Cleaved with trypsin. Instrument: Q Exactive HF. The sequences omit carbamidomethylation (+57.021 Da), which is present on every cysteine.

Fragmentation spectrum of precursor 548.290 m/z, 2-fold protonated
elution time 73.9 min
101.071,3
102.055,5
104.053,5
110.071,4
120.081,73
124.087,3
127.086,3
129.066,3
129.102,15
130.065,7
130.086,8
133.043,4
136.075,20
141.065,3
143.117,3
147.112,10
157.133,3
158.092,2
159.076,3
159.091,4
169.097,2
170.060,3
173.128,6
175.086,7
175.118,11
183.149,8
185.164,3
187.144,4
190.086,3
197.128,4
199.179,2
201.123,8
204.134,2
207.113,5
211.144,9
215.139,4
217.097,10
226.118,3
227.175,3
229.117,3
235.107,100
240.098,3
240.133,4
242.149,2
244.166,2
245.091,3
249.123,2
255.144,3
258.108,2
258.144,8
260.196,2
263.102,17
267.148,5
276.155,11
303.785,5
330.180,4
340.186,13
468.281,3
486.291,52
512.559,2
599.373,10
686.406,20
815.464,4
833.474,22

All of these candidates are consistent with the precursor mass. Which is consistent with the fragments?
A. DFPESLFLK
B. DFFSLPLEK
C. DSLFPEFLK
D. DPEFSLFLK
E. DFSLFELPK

B, DFFSLPLEK. Matched b and y ions per candidate: 4 for A, 7 for B, 2 for C, 2 for D and 5 for E.

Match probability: 99%
Annotated peaks:
147.112	y1
276.155	y2
486.291	y4
599.373	y5
686.406	y6
833.474	y7
263.102	b2
129.102	y1-H2O
130.086	y1-NH3
258.144	y2-H2O
468.281	y4-H2O
815.464	y7-H2O
245.091	b2-H2O
235.107	a2
173.128	int(SL-CO)
183.149	int(LP-CO)
201.123	int(SL)
211.144	int(LP)
340.186	int(PLE)
102.055	E immonium
120.081	F immonium